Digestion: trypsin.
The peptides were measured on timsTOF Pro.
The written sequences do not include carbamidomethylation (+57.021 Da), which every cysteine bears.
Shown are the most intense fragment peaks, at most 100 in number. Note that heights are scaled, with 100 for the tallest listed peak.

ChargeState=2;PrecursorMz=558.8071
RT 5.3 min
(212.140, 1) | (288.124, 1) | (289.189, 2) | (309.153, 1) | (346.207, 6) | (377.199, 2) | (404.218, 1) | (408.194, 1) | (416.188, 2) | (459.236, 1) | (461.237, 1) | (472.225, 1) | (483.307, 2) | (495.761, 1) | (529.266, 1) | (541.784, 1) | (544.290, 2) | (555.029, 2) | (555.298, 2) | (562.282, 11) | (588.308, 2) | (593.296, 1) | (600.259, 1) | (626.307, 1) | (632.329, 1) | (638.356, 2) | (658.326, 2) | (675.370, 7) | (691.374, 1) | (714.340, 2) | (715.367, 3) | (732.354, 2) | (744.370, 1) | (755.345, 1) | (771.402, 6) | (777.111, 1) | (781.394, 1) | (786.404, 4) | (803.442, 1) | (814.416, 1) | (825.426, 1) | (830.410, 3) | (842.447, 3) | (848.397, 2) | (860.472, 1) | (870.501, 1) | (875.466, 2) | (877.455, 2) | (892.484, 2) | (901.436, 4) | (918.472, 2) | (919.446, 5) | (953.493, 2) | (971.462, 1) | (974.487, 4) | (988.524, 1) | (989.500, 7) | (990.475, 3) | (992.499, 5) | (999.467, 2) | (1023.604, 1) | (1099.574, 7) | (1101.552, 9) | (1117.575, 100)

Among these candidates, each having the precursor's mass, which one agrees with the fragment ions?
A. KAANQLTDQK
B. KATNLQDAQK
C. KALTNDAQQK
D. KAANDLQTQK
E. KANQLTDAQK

Option E. Matched b and y ion counts: 3 for A, 6 for B, 3 for C, 3 for D and 8 for E.

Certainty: very high, 99%
Peak identities: [(346.207, "y3"), (377.199, "b7-H2O++"), (459.236, "y8++"), (461.237, "y4"), (562.282, "y5"), (638.356, "b6-H2O"), (675.370, "y6"), (771.402, "b7"), (786.404, "y7-NH3"), (825.426, "b8-NH3"), (842.447, "b8"), (971.462, "y9-NH3"), (988.524, "y9")]